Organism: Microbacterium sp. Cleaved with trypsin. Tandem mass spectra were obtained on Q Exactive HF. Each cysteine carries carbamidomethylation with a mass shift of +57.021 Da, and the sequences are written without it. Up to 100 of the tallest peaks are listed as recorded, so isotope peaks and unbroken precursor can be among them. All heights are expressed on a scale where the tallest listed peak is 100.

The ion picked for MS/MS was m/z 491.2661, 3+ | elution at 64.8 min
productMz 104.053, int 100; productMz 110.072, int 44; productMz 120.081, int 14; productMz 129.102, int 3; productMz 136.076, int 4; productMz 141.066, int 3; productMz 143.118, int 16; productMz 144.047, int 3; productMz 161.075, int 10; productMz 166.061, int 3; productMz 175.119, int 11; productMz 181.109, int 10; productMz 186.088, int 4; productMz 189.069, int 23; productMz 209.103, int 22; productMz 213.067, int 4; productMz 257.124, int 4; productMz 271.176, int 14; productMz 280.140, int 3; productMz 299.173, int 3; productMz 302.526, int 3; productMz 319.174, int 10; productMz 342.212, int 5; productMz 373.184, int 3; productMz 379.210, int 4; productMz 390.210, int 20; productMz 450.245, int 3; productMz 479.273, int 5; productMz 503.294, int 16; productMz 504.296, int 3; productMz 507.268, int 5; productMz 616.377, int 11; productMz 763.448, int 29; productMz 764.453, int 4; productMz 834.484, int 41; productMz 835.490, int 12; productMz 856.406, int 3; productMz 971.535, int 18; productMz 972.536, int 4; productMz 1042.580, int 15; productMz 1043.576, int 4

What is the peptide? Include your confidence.
MGAGIAHAFLLAGSR (confident)

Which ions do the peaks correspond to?
y1 175.119 | y3 319.174 | y4 390.210 | y5 503.294 | y6 616.377 | y7 763.448 | y8 834.484 | y9 971.535 | y10 1042.580 | b2 189.069 | b9 856.406 | y4-NH3 373.184 | a2 161.075 | internal-AH-CO 181.109 | internal-GAG 186.088 | internal-AH 209.103 | internal-AHA 280.140 | internal-GAGI 299.173 | internal-GIAH 379.210 | M immonium 104.053 | H immonium 110.072 | F immonium 120.081 | y5 iso1 504.296 | y7 iso1 764.453 | y8 iso1 835.490 | y9 iso1 972.536 | y10 iso1 1043.576

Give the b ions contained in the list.
b2 and b9.

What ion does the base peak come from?
The ion at m/z 104.053 is M immonium, corresponding to the immonium ion of methionine.

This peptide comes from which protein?
3-hydroxyacyl-CoA dehydrogenase family protein (PWF71_05105, A0AAJ6AQP4, Microbacterium maritypicum), residues 20 to 34 (not unique: other genes encoding it, 3).